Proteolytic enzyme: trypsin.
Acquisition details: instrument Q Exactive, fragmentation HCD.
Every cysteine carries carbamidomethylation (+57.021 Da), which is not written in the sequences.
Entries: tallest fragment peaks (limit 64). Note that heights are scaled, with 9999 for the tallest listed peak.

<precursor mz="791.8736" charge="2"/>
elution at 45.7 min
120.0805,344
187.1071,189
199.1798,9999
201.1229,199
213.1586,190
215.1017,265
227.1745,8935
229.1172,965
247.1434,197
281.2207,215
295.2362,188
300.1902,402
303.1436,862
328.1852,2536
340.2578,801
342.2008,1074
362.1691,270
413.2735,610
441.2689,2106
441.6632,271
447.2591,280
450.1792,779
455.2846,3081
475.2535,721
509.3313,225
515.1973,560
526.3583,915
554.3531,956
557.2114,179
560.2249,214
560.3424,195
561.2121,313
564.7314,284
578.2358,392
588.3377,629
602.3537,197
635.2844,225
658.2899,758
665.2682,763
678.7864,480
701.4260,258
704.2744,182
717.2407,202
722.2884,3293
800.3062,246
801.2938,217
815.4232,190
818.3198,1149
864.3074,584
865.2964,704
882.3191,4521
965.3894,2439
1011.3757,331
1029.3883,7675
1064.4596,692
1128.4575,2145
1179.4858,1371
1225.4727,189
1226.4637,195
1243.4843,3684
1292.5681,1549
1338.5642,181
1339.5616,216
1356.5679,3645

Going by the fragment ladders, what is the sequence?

Precursor m/z = 791.8736, charge = 2+, neutral mass = 1581.733 Da.

y ladder, starting at 19.018 for water plus a proton, read from the C-terminus:
y2 303.1436: +284.1258 = tentatively F + H, order unknown
y3 450.1792: +147.0356 = M(+15.99)
y4 578.2358: +128.0566 = Q
y5 665.2682: +87.0324 = S
y6 722.2884: +57.0202 = G
y7 882.3191: +160.0307 = C(+57.02)
y8 1029.3883: +147.0692 = F
y9 1128.4575: +99.0692 = V
y10 1243.4843: +115.0268 = D
y11 1356.5679: +113.0836 = L/I
Gap from the last y ion to MH+: 226.17 = a gap consistent with L/I + L/I

b series, reading in from the N-terminus, initial value a proton (1.007):
b2 227.1745: +226.1672 = a gap consistent with L/I + L/I
b3 340.2578: +113.0833 = L/I
b4 455.2846: +115.0268 = D
b5 554.3531: +99.0685 = V
b6 701.4260: +147.0729 = F

From these steps alone: (226.1672 Da)LDVFCGSQM(ox)(284.1258 Da). L is written for L/I.

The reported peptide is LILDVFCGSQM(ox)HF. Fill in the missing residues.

LI weighs 226.168, for the gap of 226.1672.
HF weighs 284.127, for the gap of 284.1258.
The whole peptide comes to 1581.732 Da, against 1581.733 measured.

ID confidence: almost certain, 99%
Interpreted peaks:
- 199.1798: a2
- 227.1745: b2
- 1029.3883: y8
- 882.3191: y7
- 1243.4843: y10
- 1356.5679: y11
- 722.2884: y6
- 455.2846: b4
- 328.1852: LDV internal
- 965.3894: y8-CH4SO
- 1128.4575: y9
- 441.2689: ILDV internal
- 1292.5681: y11-CH4SO
- 1179.4858: y10-CH4SO
- 818.3198: y7-CH4SO
- 342.2008: ILD internal
- 229.1172: LD internal
- 554.3531: b5
- 526.3583: a5
- 303.1436: y2
- 340.2578: b3
- 450.1792: y3
- 665.2682: y5
- 658.2899: y6-CH4SO
- 475.2535: LDVF internal
- 865.2964: y7-NH3
- 1064.4596: y9-CH4SO
- 864.3074: y7-H2O
- 515.1973: y8^2
- 678.7864: y11^2
- 578.2358: y4
- 120.0805: immonium F
- 1011.3757: y8-H2O
- 561.2121: y4-NH3
- 564.7314: y9^2
- 441.6632: y7^2
- 362.1691: DVF internal
- 215.1017: DV internal
- 701.4260: b6
- 1339.5616: y11-H2O+i
- 560.2249: y4-H2O
- 201.1229: LD-CO internal
- 247.1434: VF internal
- 1226.4637: y10-NH3
- 187.1071: DV-CO internal
- 1225.4727: y10-H2O
- 704.2744: y6-H2O
- 1338.5642: y11-H2O